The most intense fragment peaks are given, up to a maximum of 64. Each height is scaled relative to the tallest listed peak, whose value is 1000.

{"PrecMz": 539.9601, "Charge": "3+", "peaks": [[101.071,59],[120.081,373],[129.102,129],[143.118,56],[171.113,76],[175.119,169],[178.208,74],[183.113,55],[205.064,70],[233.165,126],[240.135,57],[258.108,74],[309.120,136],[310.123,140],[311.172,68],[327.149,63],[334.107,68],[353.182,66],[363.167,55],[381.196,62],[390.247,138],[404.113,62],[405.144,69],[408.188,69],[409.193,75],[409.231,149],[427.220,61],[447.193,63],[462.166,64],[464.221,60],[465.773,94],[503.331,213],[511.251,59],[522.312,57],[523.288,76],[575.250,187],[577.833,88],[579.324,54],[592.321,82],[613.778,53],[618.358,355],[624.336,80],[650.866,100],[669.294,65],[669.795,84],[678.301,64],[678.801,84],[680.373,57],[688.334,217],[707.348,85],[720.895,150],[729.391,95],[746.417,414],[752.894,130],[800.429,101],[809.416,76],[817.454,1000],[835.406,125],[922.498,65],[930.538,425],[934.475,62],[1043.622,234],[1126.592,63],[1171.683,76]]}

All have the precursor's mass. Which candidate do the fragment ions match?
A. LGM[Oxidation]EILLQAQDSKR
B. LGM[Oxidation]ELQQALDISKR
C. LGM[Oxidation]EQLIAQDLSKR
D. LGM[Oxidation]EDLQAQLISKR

Best fit: C

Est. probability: 99%
Interpreted peaks: y7 817.454, y8 930.538, y6 746.417, y5 618.358, y9 1043.622, b6 688.334, y4 503.331, b5 575.250, y1 175.119, y13-64(2+) 720.895, y7(2+) 409.231, y3 390.247, y13(2+) 752.894, y7-17 800.429, y11(2+) 650.866, y6-17 729.391, y8(2+) 465.773, y10-17(2+) 577.833, b6-64 624.336, y10 1171.683, b2 171.113, int EQ 258.108, int GM[Oxidation] 205.064, int M[Oxidation]EQ 405.144, int GM[Oxidation]E 334.107, int GM[Oxidation]EQ 462.166, b4 447.193, immonium Q 101.071, b5-64 511.251, y9(2+) 522.312, a2 143.118